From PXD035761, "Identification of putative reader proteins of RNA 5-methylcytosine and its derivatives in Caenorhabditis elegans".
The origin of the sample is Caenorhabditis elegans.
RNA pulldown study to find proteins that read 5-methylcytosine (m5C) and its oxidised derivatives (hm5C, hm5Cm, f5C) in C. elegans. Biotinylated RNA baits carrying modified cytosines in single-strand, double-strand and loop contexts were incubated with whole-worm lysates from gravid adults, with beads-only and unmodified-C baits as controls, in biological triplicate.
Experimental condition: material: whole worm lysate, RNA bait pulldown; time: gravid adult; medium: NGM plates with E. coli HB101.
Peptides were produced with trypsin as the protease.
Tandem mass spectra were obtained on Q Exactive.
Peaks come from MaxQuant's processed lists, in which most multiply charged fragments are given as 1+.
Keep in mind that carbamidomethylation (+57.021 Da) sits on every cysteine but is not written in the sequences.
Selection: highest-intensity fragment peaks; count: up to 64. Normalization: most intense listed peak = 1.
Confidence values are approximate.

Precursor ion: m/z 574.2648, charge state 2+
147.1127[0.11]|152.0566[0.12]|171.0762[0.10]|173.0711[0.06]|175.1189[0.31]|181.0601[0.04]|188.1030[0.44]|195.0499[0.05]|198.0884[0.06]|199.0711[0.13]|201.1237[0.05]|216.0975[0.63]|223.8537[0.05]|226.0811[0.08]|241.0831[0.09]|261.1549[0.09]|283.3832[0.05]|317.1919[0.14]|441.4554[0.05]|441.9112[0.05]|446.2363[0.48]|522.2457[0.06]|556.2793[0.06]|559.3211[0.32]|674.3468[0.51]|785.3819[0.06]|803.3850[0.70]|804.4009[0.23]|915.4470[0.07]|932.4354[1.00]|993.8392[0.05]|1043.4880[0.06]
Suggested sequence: NTEEDIEAAR
P(correct): 99%
Elemental formula: C45H74N14O21
Error: -0.2 ppm
Share of listed intensity explained: 76%
Source protein: Nuclear speckle splicing regulatory protein 1 homolog (ccdc-55, Q09252)
Position in protein: 367-376
Species: Caenorhabditis elegans
Measured neutral mass: 1146.515 Da
Order not shown by the fragments: N1-T2
Annotated peaks:
147.1127[0.11] "n/a"|152.0566[0.12] "n/a"|171.0762[0.10] "n/a"|173.0711[0.06] "n/a"|175.1189[0.31] "y1"|181.0601[0.04] "n/a"|188.1030[0.44] "a2"|195.0499[0.05] "n/a"|198.0884[0.06] "b2-H2O"|199.0711[0.13] "b2-NH3"|201.1237[0.05] "n/a"|216.0975[0.63] "b2"|223.8537[0.05] "n/a"|226.0811[0.08] "n/a"|241.0831[0.09] "n/a"|261.1549[0.09] "n/a"|283.3832[0.05] "n/a"|317.1919[0.14] "y3"|441.4554[0.05] "n/a"|441.9112[0.05] "n/a"|446.2363[0.48] "y4"|522.2457[0.06] "n/a"|556.2793[0.06] "n/a"|559.3211[0.32] "y5"|674.3468[0.51] "y6"|785.3819[0.06] "y7-H2O"|803.3850[0.70] "y7"|804.4009[0.23] "n/a"|915.4470[0.07] "n/a"|932.4354[1.00] "y8"|993.8392[0.05] "n/a"|1043.4880[0.06] "n/a"